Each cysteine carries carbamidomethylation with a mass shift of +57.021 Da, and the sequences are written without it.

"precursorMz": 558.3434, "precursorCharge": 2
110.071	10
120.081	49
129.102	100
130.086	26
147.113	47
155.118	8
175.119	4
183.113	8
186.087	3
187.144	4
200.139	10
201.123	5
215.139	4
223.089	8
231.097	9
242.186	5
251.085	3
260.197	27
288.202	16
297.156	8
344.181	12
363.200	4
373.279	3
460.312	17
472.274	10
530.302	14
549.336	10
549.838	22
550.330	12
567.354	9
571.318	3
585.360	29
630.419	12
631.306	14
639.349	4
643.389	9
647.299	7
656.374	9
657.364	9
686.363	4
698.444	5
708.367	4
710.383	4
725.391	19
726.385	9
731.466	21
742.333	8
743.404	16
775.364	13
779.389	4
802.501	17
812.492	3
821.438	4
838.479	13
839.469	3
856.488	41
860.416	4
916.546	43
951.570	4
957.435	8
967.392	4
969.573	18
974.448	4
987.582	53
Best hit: KANATGISLIK
ID confidence: confident
PTMs: none; Mass error: +1.1 ppm; Explained intensity: 62%; Protein match: Glycerol-3-phosphate dehydrogenase [NAD(+)], cytoplasmic (GPD1, P21695); Location: 110-120; Protein's organism: Homo sapiens; Neutral mass: 1114.672 Da
Assigned peaks:
110.071	10 <?>
120.081	49 <?>
129.102	100 <y1-H2O>
130.086	26 <y1-NH3>
147.113	47 <y1>
155.118	8 <?>
175.119	4 <?>
183.113	8 <b2-NH3>
186.087	3 <int(AN)>
187.144	4 <?>
200.139	10 <b2>
201.123	5 <int(IS)>
215.139	4 <?>
223.089	8 <?>
231.097	9 <?>
242.186	5 <y2-H2O>
251.085	3 <?>
260.197	27 <y2>
288.202	16 <?>
297.156	8 <b3-NH3>
344.181	12 <?>
363.200	4 <b8-H2O++>
373.279	3 <y3>
460.312	17 <y4>
472.274	10 <?>
530.302	14 <?>
549.336	10 <p-H2O++>
549.838	22 <?>
550.330	12 <?>
567.354	9 <?>
571.318	3 <?>
585.360	29 <?>
630.419	12 <y6>
631.306	14 <?>
639.349	4 <b7-NH3>
643.389	9 <?>
647.299	7 <?>
656.374	9 <b7>
657.364	9 <?>
686.363	4 <?>
698.444	5 <?>
708.367	4 <?>
710.383	4 <?>
725.391	19 <b8-H2O>
726.385	9 <b8-NH3>
731.466	21 <y7>
742.333	8 <?>
743.404	16 <b8>
775.364	13 <?>
779.389	4 <?>
802.501	17 <y8>
812.492	3 <?>
821.438	4 <?>
838.479	13 <b9-H2O>
839.469	3 <b9-NH3>
856.488	41 <b9>
860.416	4 <?>
916.546	43 <y9>
951.570	4 <b10-H2O>
957.435	8 <?>
967.392	4 <?>
969.573	18 <b10>
974.448	4 <?>
987.582	53 <y10>

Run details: Taxonomy: Homo sapiens. Spectra were acquired by HCD fragmentation.